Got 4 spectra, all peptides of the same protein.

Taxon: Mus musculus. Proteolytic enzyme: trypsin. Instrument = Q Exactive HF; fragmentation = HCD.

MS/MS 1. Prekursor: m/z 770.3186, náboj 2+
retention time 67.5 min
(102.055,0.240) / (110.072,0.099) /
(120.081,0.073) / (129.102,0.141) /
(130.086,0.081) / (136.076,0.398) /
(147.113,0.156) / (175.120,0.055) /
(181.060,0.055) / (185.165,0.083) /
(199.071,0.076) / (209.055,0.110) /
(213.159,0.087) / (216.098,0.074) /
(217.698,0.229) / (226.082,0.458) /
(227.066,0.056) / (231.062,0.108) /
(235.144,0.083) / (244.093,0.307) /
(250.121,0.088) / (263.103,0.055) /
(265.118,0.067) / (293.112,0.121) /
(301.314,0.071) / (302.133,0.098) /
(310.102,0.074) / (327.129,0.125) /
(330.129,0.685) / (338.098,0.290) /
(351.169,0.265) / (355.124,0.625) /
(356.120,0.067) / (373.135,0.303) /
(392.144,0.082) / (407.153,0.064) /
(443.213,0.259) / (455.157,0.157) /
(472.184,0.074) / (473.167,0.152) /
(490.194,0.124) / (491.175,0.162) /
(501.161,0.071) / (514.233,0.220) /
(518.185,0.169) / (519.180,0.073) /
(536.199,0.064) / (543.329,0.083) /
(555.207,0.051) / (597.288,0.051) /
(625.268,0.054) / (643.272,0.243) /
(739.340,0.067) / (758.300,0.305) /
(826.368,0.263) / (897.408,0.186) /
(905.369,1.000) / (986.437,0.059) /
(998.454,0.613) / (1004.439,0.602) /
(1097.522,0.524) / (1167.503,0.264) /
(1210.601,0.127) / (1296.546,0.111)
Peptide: ENEYVFDEYTCK, probability 99%
Ions assigned:
(102.055,0.240) (a1) / (110.072,0.099) (unknown) /
(120.081,0.073) (Imm-F) / (129.102,0.141) (y1-H2O) /
(130.086,0.081) (y1-NH3) / (136.076,0.398) (Imm-Y) /
(147.113,0.156) (y1) / (175.120,0.055) (unknown) /
(181.060,0.055) (unknown) / (185.165,0.083) (unknown) /
(199.071,0.076) (unknown) / (209.055,0.110) (unknown) /
(213.159,0.087) (unknown) / (216.098,0.074) (a2) /
(217.698,0.229) (unknown) / (226.082,0.458) (b2-H2O) /
(227.066,0.056) (b2-NH3) / (231.062,0.108) (unknown) /
(235.144,0.083) (unknown) / (244.093,0.307) (b2) /
(250.121,0.088) (y2) / (263.103,0.055) (internal FD) /
(265.118,0.067) (internal YT) / (293.112,0.121) (internal EY) /
(301.314,0.071) (unknown) / (302.133,0.098) (unknown) /
(310.102,0.074) (unknown) / (327.129,0.125) (unknown) /
(330.129,0.685) (unknown) / (338.098,0.290) (unknown) /
(351.169,0.265) (y3) / (355.124,0.625) (b3-H2O) /
(356.120,0.067) (unknown) / (373.135,0.303) (b3) /
(392.144,0.082) (internal FDE) / (407.153,0.064) (internal NEY) /
(443.213,0.259) (unknown) / (455.157,0.157) (unknown) /
(472.184,0.074) (unknown) / (473.167,0.152) (unknown) /
(490.194,0.124) (unknown) / (491.175,0.162) (unknown) /
(501.161,0.071) (unknown) / (514.233,0.220) (y4) /
(518.185,0.169) (b4-H2O) / (519.180,0.073) (unknown) /
(536.199,0.064) (b4) / (543.329,0.083) (unknown) /
(555.207,0.051) (internal FDEY) / (597.288,0.051) (unknown) /
(625.268,0.054) (y5-H2O) / (643.272,0.243) (y5) /
(739.340,0.067) (unknown) / (758.300,0.305) (y6) /
(826.368,0.263) (unknown) / (897.408,0.186) (unknown) /
(905.369,1.000) (y7) / (986.437,0.059) (y8-H2O) /
(998.454,0.613) (unknown) / (1004.439,0.602) (y8) /
(1097.522,0.524) (unknown) / (1167.503,0.264) (y9) /
(1210.601,0.127) (unknown) / (1296.546,0.111) (y10)

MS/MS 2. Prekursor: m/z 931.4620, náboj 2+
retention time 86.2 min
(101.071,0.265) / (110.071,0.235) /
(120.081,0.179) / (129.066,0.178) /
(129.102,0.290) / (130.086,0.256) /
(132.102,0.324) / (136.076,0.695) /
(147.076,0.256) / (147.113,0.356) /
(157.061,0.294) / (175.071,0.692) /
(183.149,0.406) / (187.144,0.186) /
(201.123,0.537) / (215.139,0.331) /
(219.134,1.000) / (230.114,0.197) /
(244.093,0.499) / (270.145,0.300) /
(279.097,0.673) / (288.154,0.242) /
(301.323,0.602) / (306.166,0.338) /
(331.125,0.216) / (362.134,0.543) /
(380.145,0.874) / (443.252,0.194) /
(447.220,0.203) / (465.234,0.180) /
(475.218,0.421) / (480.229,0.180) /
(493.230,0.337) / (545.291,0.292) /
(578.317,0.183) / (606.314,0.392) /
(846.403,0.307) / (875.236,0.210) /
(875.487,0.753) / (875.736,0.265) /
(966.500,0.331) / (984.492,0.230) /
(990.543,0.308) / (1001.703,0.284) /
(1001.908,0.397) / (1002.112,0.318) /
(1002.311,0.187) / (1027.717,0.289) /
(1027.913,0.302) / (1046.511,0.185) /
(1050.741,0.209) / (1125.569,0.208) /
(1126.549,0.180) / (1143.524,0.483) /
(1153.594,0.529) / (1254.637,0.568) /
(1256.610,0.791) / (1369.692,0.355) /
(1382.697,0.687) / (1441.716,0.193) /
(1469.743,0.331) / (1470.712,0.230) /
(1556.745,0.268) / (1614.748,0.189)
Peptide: YDTLIIRDYTQSSSSL, probability 99%
Ions assigned:
(101.071,0.265) (Imm-Q) / (110.071,0.235) (unknown) /
(120.081,0.179) (unknown) / (129.066,0.178) (unknown) /
(129.102,0.290) (unknown) / (130.086,0.256) (unknown) /
(132.102,0.324) (y1) / (136.076,0.695) (Imm-Y) /
(147.076,0.256) (internal SS-CO) / (147.113,0.356) (unknown) /
(157.061,0.294) (internal SS-H2O) / (175.071,0.692) (internal SS) /
(183.149,0.406) (unknown) / (187.144,0.186) (internal TL-CO) /
(201.123,0.537) (y2-H2O) / (215.139,0.331) (internal TL) /
(219.134,1.000) (y2) / (230.114,0.197) (internal TQ) /
(244.093,0.499) (unknown) / (270.145,0.300) (unknown) /
(279.097,0.673) (b2) / (288.154,0.242) (y3-H2O) /
(301.323,0.602) (unknown) / (306.166,0.338) (y3) /
(331.125,0.216) (unknown) / (362.134,0.543) (b3-H2O) /
(380.145,0.874) (b3) / (443.252,0.194) (internal DTLI) /
(447.220,0.203) (unknown) / (465.234,0.180) (a4) /
(475.218,0.421) (b4-H2O) / (480.229,0.180) (y5) /
(493.230,0.337) (b4) / (545.291,0.292) (unknown) /
(578.317,0.183) (a5) / (606.314,0.392) (b5) /
(846.403,0.307) (unknown) / (875.236,0.210) (unknown) /
(875.487,0.753) (b7) / (875.736,0.265) (unknown) /
(966.500,0.331) (unknown) / (984.492,0.230) (unknown) /
(990.543,0.308) (unknown) / (1001.703,0.284) (unknown) /
(1001.908,0.397) (unknown) / (1002.112,0.318) (unknown) /
(1002.311,0.187) (unknown) / (1027.717,0.289) (unknown) /
(1027.913,0.302) (unknown) / (1046.511,0.185) (unknown) /
(1050.741,0.209) (unknown) / (1125.569,0.208) (unknown) /
(1126.549,0.180) (unknown) / (1143.524,0.483) (y10) /
(1153.594,0.529) (b9) / (1254.637,0.568) (b10) /
(1256.610,0.791) (y11) / (1369.692,0.355) (y12) /
(1382.697,0.687) (b11) / (1441.716,0.193) (unknown) /
(1469.743,0.331) (b12) / (1470.712,0.230) (unknown) /
(1556.745,0.268) (b13) / (1614.748,0.189) (unknown)

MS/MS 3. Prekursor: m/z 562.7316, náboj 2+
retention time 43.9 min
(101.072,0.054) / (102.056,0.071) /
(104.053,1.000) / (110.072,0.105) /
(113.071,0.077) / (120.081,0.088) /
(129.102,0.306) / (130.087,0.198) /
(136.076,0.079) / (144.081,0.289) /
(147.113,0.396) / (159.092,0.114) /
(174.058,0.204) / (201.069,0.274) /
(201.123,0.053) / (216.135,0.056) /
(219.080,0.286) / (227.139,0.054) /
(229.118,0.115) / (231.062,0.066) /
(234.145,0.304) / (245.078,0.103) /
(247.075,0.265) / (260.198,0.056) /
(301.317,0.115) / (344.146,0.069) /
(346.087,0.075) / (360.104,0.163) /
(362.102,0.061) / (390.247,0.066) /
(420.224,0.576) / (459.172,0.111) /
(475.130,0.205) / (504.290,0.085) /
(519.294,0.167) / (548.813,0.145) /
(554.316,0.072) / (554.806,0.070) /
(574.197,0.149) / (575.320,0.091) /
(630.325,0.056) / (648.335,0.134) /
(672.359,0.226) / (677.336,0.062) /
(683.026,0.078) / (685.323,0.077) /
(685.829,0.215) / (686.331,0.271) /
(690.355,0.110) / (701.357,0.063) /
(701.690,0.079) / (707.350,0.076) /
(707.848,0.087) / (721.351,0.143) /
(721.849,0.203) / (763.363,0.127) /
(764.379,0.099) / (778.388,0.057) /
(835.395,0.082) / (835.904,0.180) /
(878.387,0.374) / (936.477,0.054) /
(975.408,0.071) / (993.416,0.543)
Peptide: MDDDEVWSK, probability 99%
Ions assigned:
(101.072,0.054) (unknown) / (102.056,0.071) (Imm-E) /
(104.053,1.000) (Imm-M) / (110.072,0.105) (unknown) /
(113.071,0.077) (unknown) / (120.081,0.088) (unknown) /
(129.102,0.306) (y1-H2O) / (130.087,0.198) (y1-NH3) /
(136.076,0.079) (unknown) / (144.081,0.289) (unknown) /
(147.113,0.396) (y1) / (159.092,0.114) (Imm-W) /
(174.058,0.204) (unknown) / (201.069,0.274) (unknown) /
(201.123,0.053) (internal EV-CO) / (216.135,0.056) (y2-H2O) /
(219.080,0.286) (a2) / (227.139,0.054) (unknown) /
(229.118,0.115) (internal EV) / (231.062,0.066) (internal DD) /
(234.145,0.304) (y2) / (245.078,0.103) (internal DE) /
(247.075,0.265) (b2) / (260.198,0.056) (unknown) /
(301.317,0.115) (unknown) / (344.146,0.069) (internal DEV) /
(346.087,0.075) (internal DDD) / (360.104,0.163) (internal DDE) /
(362.102,0.061) (b3) / (390.247,0.066) (unknown) /
(420.224,0.576) (y3) / (459.172,0.111) (internal DDEV) /
(475.130,0.205) (internal DDDE) / (504.290,0.085) (unknown) /
(519.294,0.167) (y4) / (548.813,0.145) (unknown) /
(554.316,0.072) (unknown) / (554.806,0.070) (unknown) /
(574.197,0.149) (unknown) / (575.320,0.091) (unknown) /
(630.325,0.056) (y5-H2O) / (648.335,0.134) (y5) /
(672.359,0.226) (unknown) / (677.336,0.062) (unknown) /
(683.026,0.078) (unknown) / (685.323,0.077) (unknown) /
(685.829,0.215) (unknown) / (686.331,0.271) (unknown) /
(690.355,0.110) (unknown) / (701.357,0.063) (unknown) /
(701.690,0.079) (unknown) / (707.350,0.076) (unknown) /
(707.848,0.087) (unknown) / (721.351,0.143) (unknown) /
(721.849,0.203) (unknown) / (763.363,0.127) (y6) /
(764.379,0.099) (unknown) / (778.388,0.057) (unknown) /
(835.395,0.082) (unknown) / (835.904,0.180) (unknown) /
(878.387,0.374) (y7) / (936.477,0.054) (unknown) /
(975.408,0.071) (y8-H2O) / (993.416,0.543) (y8)

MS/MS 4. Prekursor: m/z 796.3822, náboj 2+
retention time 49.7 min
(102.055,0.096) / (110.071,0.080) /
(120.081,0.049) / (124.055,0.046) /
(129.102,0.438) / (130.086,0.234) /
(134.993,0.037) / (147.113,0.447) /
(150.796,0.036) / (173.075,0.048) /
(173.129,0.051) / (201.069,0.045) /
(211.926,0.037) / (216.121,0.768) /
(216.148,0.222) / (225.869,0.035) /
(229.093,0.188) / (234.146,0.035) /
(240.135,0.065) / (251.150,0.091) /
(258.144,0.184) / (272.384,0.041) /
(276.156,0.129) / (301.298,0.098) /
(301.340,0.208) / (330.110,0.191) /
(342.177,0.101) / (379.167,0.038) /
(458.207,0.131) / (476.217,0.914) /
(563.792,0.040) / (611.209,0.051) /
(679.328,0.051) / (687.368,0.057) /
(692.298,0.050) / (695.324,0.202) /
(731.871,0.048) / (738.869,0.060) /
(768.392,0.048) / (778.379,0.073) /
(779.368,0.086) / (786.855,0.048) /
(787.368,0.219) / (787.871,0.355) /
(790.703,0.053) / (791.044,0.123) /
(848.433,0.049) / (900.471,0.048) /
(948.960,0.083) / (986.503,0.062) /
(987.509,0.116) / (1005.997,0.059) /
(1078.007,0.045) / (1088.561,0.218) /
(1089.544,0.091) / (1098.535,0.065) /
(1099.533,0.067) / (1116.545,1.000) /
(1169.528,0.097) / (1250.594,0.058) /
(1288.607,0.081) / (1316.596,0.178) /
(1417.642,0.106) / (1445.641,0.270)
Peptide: NNIIRSVCSEPCEK, probability 99%
Ions assigned:
(102.055,0.096) (Imm-E) / (110.071,0.080) (unknown) /
(120.081,0.049) (unknown) / (124.055,0.046) (unknown) /
(129.102,0.438) (y1-H2O) / (130.086,0.234) (y1-NH3) /
(134.993,0.037) (unknown) / (147.113,0.447) (y1) /
(150.796,0.036) (unknown) / (173.075,0.048) (internal PC-CO) /
(173.129,0.051) (unknown) / (201.069,0.045) (internal PC) /
(211.926,0.037) (unknown) / (216.121,0.768) (unknown) /
(216.148,0.222) (unknown) / (225.869,0.035) (unknown) /
(229.093,0.188) (b2) / (234.146,0.035) (unknown) /
(240.135,0.065) (unknown) / (251.150,0.091) (unknown) /
(258.144,0.184) (y2-H2O) / (272.384,0.041) (unknown) /
(276.156,0.129) (y2) / (301.298,0.098) (unknown) /
(301.340,0.208) (unknown) / (330.110,0.191) (internal EPC) /
(342.177,0.101) (b3) / (379.167,0.038) (y3) /
(458.207,0.131) (y4-H2O) / (476.217,0.914) (y4) /
(563.792,0.040) (unknown) / (611.209,0.051) (unknown) /
(679.328,0.051) (unknown) / (687.368,0.057) (unknown) /
(692.298,0.050) (y6) / (695.324,0.202) (unknown) /
(731.871,0.048) (unknown) / (738.869,0.060) (unknown) /
(768.392,0.048) (unknown) / (778.379,0.073) (unknown) /
(779.368,0.086) (unknown) / (786.855,0.048) (unknown) /
(787.368,0.219) (unknown) / (787.871,0.355) (precursor-NH3++) /
(790.703,0.053) (unknown) / (791.044,0.123) (unknown) /
(848.433,0.049) (unknown) / (900.471,0.048) (b8) /
(948.960,0.083) (unknown) / (986.503,0.062) (unknown) /
(987.509,0.116) (b9) / (1005.997,0.059) (unknown) /
(1078.007,0.045) (unknown) / (1088.561,0.218) (unknown) /
(1089.544,0.091) (unknown) / (1098.535,0.065) (b10-H2O) /
(1099.533,0.067) (b10-H2O iso1) / (1116.545,1.000) (b10) /
(1169.528,0.097) (unknown) / (1250.594,0.058) (y11) /
(1288.607,0.081) (a12) / (1316.596,0.178) (b12) /
(1417.642,0.106) (unknown) / (1445.641,0.270) (b13)

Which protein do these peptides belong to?
Metabotropic glutamate receptor 5 (Grm5, Q3UVX5).

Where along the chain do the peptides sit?
MDDDEVWSK (493-501), NNIIRSVCSEPCEK (503-516), ENEYVFDEYTCK (538-549), YDTLIIRDYTQSSSSL (1188-1203).

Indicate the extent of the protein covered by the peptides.
Covered residues: 51/1203 (4%).